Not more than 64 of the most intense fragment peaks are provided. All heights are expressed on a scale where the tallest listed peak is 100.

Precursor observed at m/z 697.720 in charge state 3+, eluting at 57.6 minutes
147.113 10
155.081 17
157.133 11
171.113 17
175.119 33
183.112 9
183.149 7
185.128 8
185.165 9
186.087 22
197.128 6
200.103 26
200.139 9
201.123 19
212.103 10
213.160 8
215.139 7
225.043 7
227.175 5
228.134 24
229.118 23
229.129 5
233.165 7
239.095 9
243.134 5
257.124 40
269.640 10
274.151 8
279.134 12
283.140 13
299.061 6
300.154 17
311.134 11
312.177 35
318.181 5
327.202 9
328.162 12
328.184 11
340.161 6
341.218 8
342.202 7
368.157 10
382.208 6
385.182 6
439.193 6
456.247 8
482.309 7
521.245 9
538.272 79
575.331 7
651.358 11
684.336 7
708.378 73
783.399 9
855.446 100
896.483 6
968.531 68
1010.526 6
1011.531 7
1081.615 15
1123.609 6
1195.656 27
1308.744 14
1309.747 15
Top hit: GAAGQAVQ[Deamidated]VLNILFGLPEHR (prob. 80%); GAAGQ[Deamidated]AVQVLNILFGLPEHR (prob. 15%)
Too few site-determining ions to place the modification firmly.
Organism: Acetivibrio thermocellus
Observed mass: 2090.138 Da
Interpreted peaks (top candidate): [(171.113, "int AV"), (175.119, "y1"), (185.165, "int VL-CO"), (186.087, "int GQ"), (200.103, "b3"), (200.139, "int LN-CO"), (201.123, "int VQ[Deamidated]-CO"), (213.160, "int VL"), (227.175, "int IL"), (228.134, "int LN"), (229.118, "int VQ[Deamidated]"), (229.129, "a4"), (257.124, "b4"), (269.640, "y4++"), (300.154, "int AVQ[Deamidated]"), (312.177, "y2"), (318.181, "int LFG"), (327.202, "int VLN"), (328.162, "int AAGQ"), (328.184, "int VQ[Deamidated]V"), (341.218, "int LNI"), (342.202, "int Q[Deamidated]VL"), (368.157, "b5-NH3"), (385.182, "b5"), (439.193, "b6-NH3"), (456.247, "int Q[Deamidated]VLN"), (521.245, "y4-NH3"), (538.272, "y4"), (651.358, "y5"), (684.336, "b8"), (708.378, "y6"), (783.399, "b9"), (855.446, "y7"), (896.483, "b10"), (968.531, "y8"), (1010.526, "b11"), (1011.531, "b11 isotope"), (1081.615, "y9"), (1123.609, "b12"), (1195.656, "y10"), (1308.744, "y11"), (1309.747, "y11 isotope")]

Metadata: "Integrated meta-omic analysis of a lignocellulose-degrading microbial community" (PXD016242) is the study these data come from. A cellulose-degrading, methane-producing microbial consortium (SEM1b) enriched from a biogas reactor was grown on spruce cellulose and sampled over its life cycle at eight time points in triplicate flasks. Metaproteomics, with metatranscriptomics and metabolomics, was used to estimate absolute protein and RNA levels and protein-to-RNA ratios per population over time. Sample details: organism: SEM1b microbial consortium (Ruminiclostridium thermocellum, Coprothermobacter proteolyticus, Methanothermobacter thermautotrophicus and others); material: cells from culture; medium: spruce cellulose medium; time: 13 h. For digestion, trypsin was used. Mass spectrometer: Q Exactive. Fragmentation method: HCD.